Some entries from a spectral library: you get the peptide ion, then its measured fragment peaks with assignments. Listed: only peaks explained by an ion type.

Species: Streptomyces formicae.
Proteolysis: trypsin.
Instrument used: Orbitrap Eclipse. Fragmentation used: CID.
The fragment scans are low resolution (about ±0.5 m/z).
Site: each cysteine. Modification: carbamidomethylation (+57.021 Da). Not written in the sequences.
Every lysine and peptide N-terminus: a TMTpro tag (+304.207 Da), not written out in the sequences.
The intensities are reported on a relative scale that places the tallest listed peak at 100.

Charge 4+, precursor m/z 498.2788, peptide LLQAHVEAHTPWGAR
```
303.17 = 9 = y3
418.21 = 12 = b1
434.30 = 33 = b5(2+)
469.02 = 100 = b10(3+)
489.43 = 72 = y4
493.82 = 42 = prec-18(4+)
503.66 = 6 = y9-18(2+)
531.26 = 18 = b2
548.34 = 46 = b7(2+)
562.26 = 7 = y10(2+)
583.84 = 10 = b8(2+)
586.30 = 58 = y5
587.33 = 10 = y5 iso1
652.52 = 34 = b9(2+)
659.41 = 13 = b3
702.88 = 24 = b10(2+)
730.38 = 16 = b4 or y13(2+)
```
Probability correct: 99%

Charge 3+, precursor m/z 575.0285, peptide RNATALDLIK
```
409.73 = 3 = b5(2+)
451.29 = 37 = y1
452.27 = 5 = y1 iso1
461.24 = 7 = b1
466.28 = 9 = b6(2+)
523.83 = 100 = b7(2+)
539.26 = 8 = y7(2+)
557.22 = 3 = b2-18
564.35 = 19 = y2
565.31 = 2 = y2 iso1
569.10 = 12 = prec-18(3+)
580.31 = 9 = b8(2+)
636.85 = 22 = b9(2+)
677.46 = 34 = y3
678.48 = 8 = y3 iso1
747.36 = 2 = b4
774.39 = 3 = y4-18
792.52 = 6 = y4
931.59 = 2 = b6
1046.55 = 4 = b7
1047.56 = 2 = b7 iso1
1159.66 = 3 = b8
```
Probability correct: 99%

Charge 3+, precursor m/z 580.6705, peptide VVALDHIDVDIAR
```
359.20 = 42 = y3
456.28 = 24 = y4-18
469.72 = 49 = y8(2+)
474.30 = 9 = y4
503.30 = 9 = b2
526.82 = 40 = b7(2+)
573.33 = 20 = y5
574.64 = 73 = prec-18(3+)
633.89 = 11 = b9(2+)
687.56 = 15 = b4
688.37 = 100 = y6
689.33 = 28 = y6 iso1
691.36 = 62 = b10(2+)
747.87 = 14 = b11(2+)
801.52 = 57 = y7
802.49 = 97 = b5
803.48 = 17 = b5 iso1
```
Probability correct: 99%

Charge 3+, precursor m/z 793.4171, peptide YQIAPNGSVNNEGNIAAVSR
```
262.08 = 32 = y2
361.16 = 17 = y3
432.29 = 25 = y4
503.34 = 32 = y5
596.23 = 7 = b2
616.40 = 8 = y6
709.42 = 26 = b3
780.46 = 100 = b4
781.32 = 47 = b4 iso1
787.39 = 13 = y8
916.46 = 13 = y9
917.45 = 9 = y9 iso1
938.91 = 43 = b15(2+)
1059.45 = 45 = b18(2+)
1144.47 = 23 = y11
```
Probability correct: 99%